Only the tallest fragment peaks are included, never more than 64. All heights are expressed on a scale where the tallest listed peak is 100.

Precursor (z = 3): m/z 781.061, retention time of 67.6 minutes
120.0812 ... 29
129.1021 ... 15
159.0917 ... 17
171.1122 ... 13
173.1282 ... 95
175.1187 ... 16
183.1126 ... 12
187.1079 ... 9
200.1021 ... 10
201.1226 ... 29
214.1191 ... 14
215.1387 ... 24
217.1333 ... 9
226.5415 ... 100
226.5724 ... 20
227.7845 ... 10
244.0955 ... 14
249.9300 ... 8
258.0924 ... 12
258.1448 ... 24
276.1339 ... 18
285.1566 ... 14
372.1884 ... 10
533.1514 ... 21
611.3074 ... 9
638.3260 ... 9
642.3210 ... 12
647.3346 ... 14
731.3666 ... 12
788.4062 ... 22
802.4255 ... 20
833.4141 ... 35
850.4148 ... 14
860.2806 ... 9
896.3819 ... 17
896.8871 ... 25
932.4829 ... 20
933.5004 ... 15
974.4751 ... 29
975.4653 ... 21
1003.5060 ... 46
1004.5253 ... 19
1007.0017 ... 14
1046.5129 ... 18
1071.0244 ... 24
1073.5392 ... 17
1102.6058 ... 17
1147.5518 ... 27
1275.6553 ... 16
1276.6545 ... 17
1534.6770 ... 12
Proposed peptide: SLGADVVFNYKTEDTNAVLER 0.90
Backbone bonds with an ion: 8 of 20; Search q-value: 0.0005
Annotated peaks:
y1	175.12
y9	1046.51
y10	1147.55
y11	1275.66
y11 2+	638.33
y14 2+	850.41
y17 2+	1007.00
y19 2+	1071.02
b2	201.12
b3	258.14
b2-H2O	183.11
a2	173.13
F immonium	120.08
Probably co-isolated: GINSSVAVWQDVTGK/2 at m/z 780.90, with b2 171.11, b3 285.16, b4 372.19, y6 647.33, y7 833.41, y8 932.48, y12 1276.65

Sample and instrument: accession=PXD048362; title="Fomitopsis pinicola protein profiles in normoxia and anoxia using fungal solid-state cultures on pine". The sample under study is from Fomitopsis pinicola. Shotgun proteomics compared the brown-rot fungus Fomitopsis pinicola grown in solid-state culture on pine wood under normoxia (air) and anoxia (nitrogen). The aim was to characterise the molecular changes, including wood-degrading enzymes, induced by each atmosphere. For digestion, trypsin was used. Acquisition instrument: Orbitrap Exploris 480.